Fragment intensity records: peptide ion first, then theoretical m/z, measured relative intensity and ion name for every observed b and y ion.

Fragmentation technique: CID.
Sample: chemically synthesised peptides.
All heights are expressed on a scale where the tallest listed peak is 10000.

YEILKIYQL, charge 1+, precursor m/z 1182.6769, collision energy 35
760.460; 10000 [b6] / 1051.582; 7656 [b8]
923.524; 6157 [b7] / 647.376; 1929 [b5]
664.403; 1638 [y5] / 519.281; 1628 [b4]
406.197; 1340 [b3] / 777.487; 1285 [y6]
890.571; 1023 [y7] / 536.308; 112 [y4]
1019.614; 73 [y8] / 423.224; 19 [y3]

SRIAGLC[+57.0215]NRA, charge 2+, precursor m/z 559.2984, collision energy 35
514.775; 10000 [b9(2+)] / 690.335; 2764 [y6]
761.372; 2690 [y7] / 874.456; 2529 [y8]
598.367; 1641 [b6] / 520.230; 1565 [y4]
485.283; 1378 [b5] / 244.140; 1212 [b2]
758.398; 930 [b7] / 428.262; 829 [b4]
633.314; 555 [y5] / 872.441; 514 [b8]
357.224; 409 [b3] / 360.199; 381 [y3]
436.724; 226 [b8(2+)] / 381.190; 160 [y7(2+)]
246.156; 156 [y2] / 437.732; 151 [y8(2+)]
379.703; 95 [b7(2+)] / 317.160; 74 [y5(2+)]
1028.542; 60 [b9] / 243.145; 53 [b5(2+)]
1030.557; 5 [y9]

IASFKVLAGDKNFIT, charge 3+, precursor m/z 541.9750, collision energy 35
752.930; 10000 [b14(2+)] / 696.388; 2603 [b13(2+)]
646.392; 1821 [b6] / 865.441; 1526 [y8]
489.766; 1445 [y9(2+)] / 433.224; 1442 [y8(2+)]
380.218; 1083 [y3] / 380.242; 1083 [b7(2+)]
759.476; 1006 [b7] / 720.398; 821 [y13(2+)]
323.700; 749 [b6(2+)] / 419.229; 724 [b4]
978.525; 640 [y9] / 185.128; 250 [b2]
547.324; 152 [b5] / 622.854; 111 [b12(2+)]
676.882; 108 [y12(2+)] / 501.785; 103 [b10(2+)]
794.404; 90 [y7] / 603.348; 89 [y11(2+)]
830.513; 80 [b8] / 272.160; 77 [b3]
737.383; 70 [y6] / 397.706; 70 [y7(2+)]
444.271; 63 [b9(2+)] / 415.760; 48 [b8(2+)]
233.150; 48 [y2] / 369.195; 38 [y6(2+)]
565.832; 34 [b11(2+)] / 1002.562; 28 [b10]
274.166; 17 [b5(2+)] / 887.535; 16 [b9]
1244.700; 1 [b12]

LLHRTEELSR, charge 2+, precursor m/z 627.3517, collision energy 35
879.468; 10000 [b7] / 504.278; 8174 [y4]
734.368; 6792 [y6] / 375.235; 6357 [y3]
750.426; 5103 [b6] / 496.780; 4280 [b8(2+)]
1079.584; 3257 [b9] / 520.335; 3252 [b4]
514.268; 3083 [y8(2+)] / 540.296; 2236 [b9(2+)]
992.552; 2030 [b8] / 621.383; 2003 [b5]
364.234; 1735 [b3] / 570.810; 1484 [y9(2+)]
440.238; 1237 [b7(2+)] / 445.738; 939 [y7(2+)]
633.320; 700 [y5] / 890.469; 659 [y7]
262.151; 645 [y2] / 1027.528; 445 [y8]
227.175; 425 [b2] / 367.688; 221 [y6(2+)]
175.119; 190 [y1] / 317.164; 124 [y5(2+)]
311.195; 89 [b5(2+)]

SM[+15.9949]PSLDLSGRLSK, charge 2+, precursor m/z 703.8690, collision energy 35
586.835; 10000 [y11(2+)] / 587.300; 10000 [b11(2+)]
1173.593; 2310 [b11] / 1172.663; 2181 [y11]
760.355; 1879 [b7] / 760.468; 1879 [y7]
647.271; 1663 [b6] / 647.383; 1663 [y6]
875.495; 1072 [y8] / 660.353; 818 [y12(2+)]
560.352; 487 [y5] / 235.075; 422 [b2]
988.579; 304 [y9] / 1260.625; 288 [b12]
532.244; 200 [b5] / 1075.611; 174 [y10]
1060.509; 163 [b10] / 847.387; 154 [b8]
503.330; 111 [y4] / 332.127; 101 [b3]
630.816; 98 [b12(2+)] / 494.793; 94 [y9(2+)]
347.229; 93 [y3] / 538.309; 83 [y10(2+)]
419.159; 77 [b4] / 234.145; 72 [y2]
904.408; 66 [b9] / 324.195; 38 [y6(2+)]

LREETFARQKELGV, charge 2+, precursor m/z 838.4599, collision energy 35
630.346; 10000 [b10(2+)] / 829.489; 9185 [y7]
694.868; 8394 [b11(2+)] / 779.920; 7383 [b13(2+)]
1148.642; 6826 [y10] / 1406.727; 4172 [y12]
751.410; 3982 [b12(2+)] / 528.278; 3945 [b4]
1003.532; 2290 [b8] / 1047.595; 2239 [y9]
1131.591; 2185 [b9] / 1277.685; 2185 [y11]
399.235; 2122 [b3] / 781.918; 1799 [y13(2+)]
776.394; 1763 [b6] / 847.431; 1730 [b7]
900.526; 1396 [y8] / 502.270; 1394 [b8(2+)]
1388.728; 1388 [b11] / 545.329; 1127 [y5]
270.192; 960 [b2] / 629.325; 953 [b5]
566.299; 903 [b9(2+)] / 673.388; 755 [y6]
574.825; 555 [y10(2+)] / 1259.686; 551 [b10]
288.192; 365 [y3] / 639.346; 305 [y11(2+)]
417.234; 298 [y4] / 524.301; 180 [y9(2+)]
424.219; 65 [b7(2+)] / 1501.812; 35 [b12]